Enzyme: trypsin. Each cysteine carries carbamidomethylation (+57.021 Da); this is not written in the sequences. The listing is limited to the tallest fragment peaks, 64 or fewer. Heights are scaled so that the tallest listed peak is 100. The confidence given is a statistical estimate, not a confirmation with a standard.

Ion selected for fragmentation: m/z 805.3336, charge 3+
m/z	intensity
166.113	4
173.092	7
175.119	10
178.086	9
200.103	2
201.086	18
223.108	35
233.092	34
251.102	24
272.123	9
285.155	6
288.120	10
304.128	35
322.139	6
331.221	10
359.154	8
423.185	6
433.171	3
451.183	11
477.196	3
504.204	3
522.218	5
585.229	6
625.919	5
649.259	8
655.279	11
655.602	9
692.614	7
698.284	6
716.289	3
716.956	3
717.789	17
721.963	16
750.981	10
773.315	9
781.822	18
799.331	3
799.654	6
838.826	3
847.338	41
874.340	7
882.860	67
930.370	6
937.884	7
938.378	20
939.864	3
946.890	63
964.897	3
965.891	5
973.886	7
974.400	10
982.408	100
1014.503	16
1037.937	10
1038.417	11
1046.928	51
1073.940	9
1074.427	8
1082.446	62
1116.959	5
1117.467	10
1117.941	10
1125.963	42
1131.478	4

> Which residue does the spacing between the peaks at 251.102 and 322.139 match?
Gap 71.037: alanine (A), residue mass 71.037.

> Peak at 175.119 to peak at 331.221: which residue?
The gap comes to 156.102. The residue that fits is arginine (R), residue mass 156.101.

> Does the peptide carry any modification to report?
No, none to report.

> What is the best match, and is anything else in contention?
YSAEAQAMQHQCTCCQERR
P(correct): 99%

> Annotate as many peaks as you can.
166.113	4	y2(2+)
173.092	7	int AE-28
175.119	10	y1
178.086	9	n/a
200.103	2	int AQ
201.086	18	int AE
223.108	35	a2
233.092	34	b2-18
251.102	24	b2
272.123	9	int AEA
285.155	6	n/a
288.120	10	int SAE
304.128	35	b3-18
322.139	6	b3
331.221	10	y2
359.154	8	int SAEA
423.185	6	a4
433.171	3	b4-18
451.183	11	b4
477.196	3	n/a
504.204	3	b5-18
522.218	5	b5
585.229	6	y8(2+)
625.919	5	n/a
649.259	8	y9(2+)
655.279	11	n/a
655.602	9	n/a
692.614	7	n/a
698.284	6	y16(3+)
716.289	3	n/a
716.956	3	n/a
717.789	17	y10(2+)
721.963	16	y17(3+)
750.981	10	y18(3+)
773.315	9	y11-17(2+)
781.822	18	y11(2+)
799.331	3	prec-18(3+)
799.654	6	prec-17(3+)
838.826	3	y12-17(2+)
847.338	41	y12(2+)
874.340	7	y13-17(2+)
882.860	67	y13(2+)
930.370	6	n/a
937.884	7	y14-18(2+)
938.378	20	y14-17(2+)
939.864	3	n/a
946.890	63	y14(2+)
964.897	3	n/a
965.891	5	n/a
973.886	7	y15-17(2+)
974.400	10	n/a
982.408	100	y15(2+)
1014.503	16	n/a
1037.937	10	n/a
1038.417	11	y16-17(2+)
1046.928	51	y16(2+)
1073.940	9	y17-17(2+)
1074.427	8	n/a
1082.446	62	y17(2+)
1116.959	5	y18-18(2+)
1117.467	10	b10
1117.941	10	n/a
1125.963	42	y18(2+)
1131.478	4	n/a